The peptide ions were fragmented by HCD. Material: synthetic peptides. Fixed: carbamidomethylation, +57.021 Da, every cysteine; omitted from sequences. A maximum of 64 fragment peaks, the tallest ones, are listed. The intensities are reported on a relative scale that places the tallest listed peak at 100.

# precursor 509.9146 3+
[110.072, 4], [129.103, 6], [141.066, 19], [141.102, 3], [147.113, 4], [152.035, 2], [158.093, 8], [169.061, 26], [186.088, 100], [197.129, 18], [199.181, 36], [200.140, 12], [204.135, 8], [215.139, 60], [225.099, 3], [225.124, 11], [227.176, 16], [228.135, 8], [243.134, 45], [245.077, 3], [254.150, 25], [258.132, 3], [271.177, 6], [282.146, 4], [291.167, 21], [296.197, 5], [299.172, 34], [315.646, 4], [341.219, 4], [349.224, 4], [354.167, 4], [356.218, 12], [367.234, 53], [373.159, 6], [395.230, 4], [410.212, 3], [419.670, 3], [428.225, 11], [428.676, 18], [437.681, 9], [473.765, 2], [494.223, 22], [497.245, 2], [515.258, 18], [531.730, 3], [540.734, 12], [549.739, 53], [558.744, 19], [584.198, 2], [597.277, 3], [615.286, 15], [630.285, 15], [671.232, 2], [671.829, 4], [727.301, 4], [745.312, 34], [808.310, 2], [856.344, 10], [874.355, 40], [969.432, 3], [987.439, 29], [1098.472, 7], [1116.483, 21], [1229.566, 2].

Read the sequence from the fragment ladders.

Charge 3+ and m/z 509.9146 put the neutral mass of the precursor at 1526.722 Da.

Stepping through the y ions from the C-terminus, beginning from water plus a proton (19.018):
y1 147.113: +128.095 = K
y2 204.135: +57.022 = G
y3 291.167: +87.032 = S
y4 428.225: +137.058 = H
y5 515.258: +87.033 = S
y6 630.285: +115.027 = D
y7 745.312: +115.027 = D
y8 874.355: +129.043 = E
y9 987.439: +113.084 = L/I
y10 1116.483: +129.044 = E
y11 1229.566: +113.083 = L/I
Interval from the last y ion to the full peptide (MH+): 298.16 = an unread stretch

Starting from a proton (1.007), the b series reads from the N-terminus:
b2 186.088: +185.081 = a gap that fits A + N, or G + Q (order open)
b3 299.172: +113.084 = L/I

Reading, N- to C-terminus: [gap 185.081]LLELEDDSHSGK (unresolved stretches are given as masses). I and L are not distinguished.

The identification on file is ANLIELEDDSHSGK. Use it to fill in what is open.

Gap 185.081 -> AN (185.080)
Total: 1526.721 Da calculated, 1526.722 Da from the precursor.

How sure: confident
Peak identities:
ion	m/z
imm. H	110.072
y1-H2O	129.103
y1	147.113
a2	158.093
b2-NH3	169.061
b2	186.088
internal LI-CO	199.181
internal NL-CO	200.140
y2	204.135
internal IE-CO	215.139
internal SH	225.099
internal IE-H2O	225.124
internal LI	227.176
internal NL	228.135
internal IE	243.134
internal ED	245.077
y5 2+	258.132
a3	271.177
b3-NH3	282.146
y3	291.167
b3	299.172
y6 2+	315.646
internal NLI	341.219
internal LIE	356.218
y7 2+	373.159
b4-NH3	395.230
y4-H2O	410.212
y4	428.225
y8-H2O 2+	428.676
y8 2+	437.681
y9 2+	494.223
y5-H2O	497.245
y5	515.258
y10-H2O 2+	549.739
y10 2+	558.744
y11 2+	615.286
y6	630.285
y12 2+	671.829
y7-H2O	727.301
y7	745.312
y8-H2O	856.344
y8	874.355
y9-H2O	969.432
y9	987.439
y10-H2O	1098.472
y10	1116.483
y11	1229.566